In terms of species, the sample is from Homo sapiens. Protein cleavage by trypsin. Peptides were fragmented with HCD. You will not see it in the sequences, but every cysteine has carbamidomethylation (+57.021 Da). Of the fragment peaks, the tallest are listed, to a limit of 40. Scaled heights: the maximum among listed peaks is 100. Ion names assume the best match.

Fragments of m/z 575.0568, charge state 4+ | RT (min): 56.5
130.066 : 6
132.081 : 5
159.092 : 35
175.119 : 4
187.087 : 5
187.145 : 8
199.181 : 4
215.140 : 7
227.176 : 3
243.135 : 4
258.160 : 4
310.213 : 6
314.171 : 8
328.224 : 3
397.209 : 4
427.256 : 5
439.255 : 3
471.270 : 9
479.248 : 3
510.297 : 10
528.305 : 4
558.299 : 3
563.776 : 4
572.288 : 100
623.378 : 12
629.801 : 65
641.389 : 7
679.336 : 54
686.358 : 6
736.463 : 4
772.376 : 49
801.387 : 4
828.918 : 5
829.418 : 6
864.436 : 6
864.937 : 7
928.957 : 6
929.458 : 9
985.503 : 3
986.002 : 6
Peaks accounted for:
- 175.119: y1 +R
- 471.270: y4 +PQA
- 558.299: y5 +S
- 686.358: y6 +Q
- 801.387: y7 +D
- 479.248: y8(2+) +R
- 572.288: y9(2+) +W
- 629.801: y10(2+) +D
- 679.336: y11(2+) +V
- 772.376: y12(2+) +W
- 828.918: y13(2+) +L
- 864.436: y14(2+) +A
- 928.957: y15(2+) +E
- 985.503: y16(2+) +L
- 215.140: b2 +LT
- 328.224: b3 +I
- 641.389: b6 +LEA
- 563.776: y9-NH3(2+)
- 310.213: b3-H2O
- 623.378: b6-H2O
- 736.463: b7-H2O
- 187.145: a2
- 199.181: internal IL-CO
- 227.176: internal IL
- 243.135: internal LE
- 314.171: internal LEA
- 427.256: internal ILEA
- 159.092: imm(W)
- 829.418: y13(2+)+i
- 864.937: y14(2+)+i
- 929.458: y15(2+)+i
- 986.002: y16(2+)+i
Top hit: LTILEALWVDWRDQSPQAR
Confidence: 99%
Mods: none
Calculated monoisotopic mass: 2296.1964 Da
Neutral mass: 2296.198 Da